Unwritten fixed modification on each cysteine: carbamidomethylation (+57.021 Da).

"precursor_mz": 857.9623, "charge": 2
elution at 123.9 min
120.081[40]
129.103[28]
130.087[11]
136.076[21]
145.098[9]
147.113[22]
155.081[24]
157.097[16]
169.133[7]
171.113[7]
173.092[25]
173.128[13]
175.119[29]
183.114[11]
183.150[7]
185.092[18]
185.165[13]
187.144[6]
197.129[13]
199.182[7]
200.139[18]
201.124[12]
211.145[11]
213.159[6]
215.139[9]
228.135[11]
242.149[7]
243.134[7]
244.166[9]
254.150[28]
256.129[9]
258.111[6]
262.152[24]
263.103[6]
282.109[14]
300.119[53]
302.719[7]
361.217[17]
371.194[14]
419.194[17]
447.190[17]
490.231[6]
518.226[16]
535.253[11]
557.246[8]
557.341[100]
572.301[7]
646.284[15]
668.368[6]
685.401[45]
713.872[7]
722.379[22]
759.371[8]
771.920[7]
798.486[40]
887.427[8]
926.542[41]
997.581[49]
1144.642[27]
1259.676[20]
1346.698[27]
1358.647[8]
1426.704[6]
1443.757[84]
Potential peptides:
1. ATVPSDFAQLQPVVSR: 0.99
Molecular formula: C76H123N21O24
Calculated monoisotopic mass: 1713.9050 Da
Intensity explained: 75%
Cleavages seen: 13 of 15
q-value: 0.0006
From protein: Calponin-homology (CH) domain-containing protein (fln-1, U4PBJ9)
Taxon: Caenorhabditis elegans
Order taken from the database: A1-T2, P12-V13
Interpreted peaks: y1 175.119 | y2 262.152 | y3 361.217 | y5 557.341 | y6 685.401 | y7 798.486 | y8 926.542 | y9 997.581 | y10 1144.642 | y11 1259.676 | y12 1346.698 | y13 1443.757 | y13++ 722.379 | y14++ 771.920 | b2 173.092 | y6-NH3 668.368 | y13-NH3++ 713.872 | b2-H2O 155.081 | b3-H2O 254.150 | a2 145.098 | a3 244.166 | PS-CO internal 157.097 | VP-CO internal 169.133 | TV-CO internal 173.128 | TV-H2O internal 183.114 | PS internal 185.092 | VP internal 197.129 | TV internal 201.124 | QL internal 242.149 | DF internal 263.103 | PSD-H2O internal 282.109 | PSD internal 300.119 | PSDF internal 447.190 | PSDFA internal 518.226 | PSDFAQ internal 646.284 | immonium F 120.081

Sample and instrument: Species in the dataset: Caenorhabditis elegans and Homo sapiens. Protein digestion was performed with trypsin. Fragmentation by HCD; spectra measured on Q Exactive HF.